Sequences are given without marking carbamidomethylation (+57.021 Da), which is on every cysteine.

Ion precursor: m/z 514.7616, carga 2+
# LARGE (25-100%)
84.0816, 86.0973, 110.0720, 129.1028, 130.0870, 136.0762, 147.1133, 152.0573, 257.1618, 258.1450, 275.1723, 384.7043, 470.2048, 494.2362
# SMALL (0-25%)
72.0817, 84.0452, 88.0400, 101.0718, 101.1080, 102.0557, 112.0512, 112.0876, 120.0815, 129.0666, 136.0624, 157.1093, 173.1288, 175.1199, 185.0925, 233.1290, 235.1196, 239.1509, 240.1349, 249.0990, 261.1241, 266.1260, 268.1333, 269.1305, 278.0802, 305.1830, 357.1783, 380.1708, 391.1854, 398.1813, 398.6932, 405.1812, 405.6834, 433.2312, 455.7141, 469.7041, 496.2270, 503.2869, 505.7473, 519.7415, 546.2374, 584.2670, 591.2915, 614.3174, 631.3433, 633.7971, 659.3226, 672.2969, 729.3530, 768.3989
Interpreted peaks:
* 84.0452 = immonium Q-NH3
* 84.0816 = immonium K-NH3
* 86.0973 = immonium L/I
* 88.0400 = immonium D
* 101.0718 = immonium Q
* 101.1080 = immonium K
* 110.0720 = immonium H
* 129.1028 = y1-H2O
* 130.0870 = y1-NH3
* 136.0762 = immonium Y
* 147.1133 = y1
* 233.1290 = a2
* 257.1618 = y2-H2O
* 258.1450 = y2-NH3
* 261.1241 = b2
* 275.1723 = y2
* 357.1783 = int. QLD
* 380.1708 = b3-H2O
* 384.7043 = y6(2+)
* 398.1813 = b3
* 433.2312 = y7(2+)
* 494.2362 = int. HQLD
* 503.2869 = y4
* 591.2915 = int. PHQLD
* 614.3174 = y5-NH3
* 631.3433 = y5
* 768.3989 = y6
Sequence: YPHQLDQK
P(correct): 99%
Alternative assignments: nothing close
Modifications: none
Chemical formula: C46H69N13O14
Monoisotopic mass: 1027.5087 Da
Error: -0.0 ppm
Bonds covered: 6 of 7
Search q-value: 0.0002
From protein: Tubulin-specific chaperone E (TBCE, Q15813)
Position in protein: 452-459
Order taken from the database: L5-D6

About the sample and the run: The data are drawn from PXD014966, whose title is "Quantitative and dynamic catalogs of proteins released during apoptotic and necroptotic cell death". Biological source: Homo sapiens. The study maps proteins released by human myeloid cells undergoing TNF-induced apoptosis or necroptosis using label-free proteomics in time-course experiments. These runs are total proteomes of cells treated with vehicle, a caspase inhibitor, or TNF plus a SMAC mimetic for 1 to 7 hours. The sample: time: 1 h; method: label-free. The peptides result from digestion with trypsin. The fragments were produced by HCD.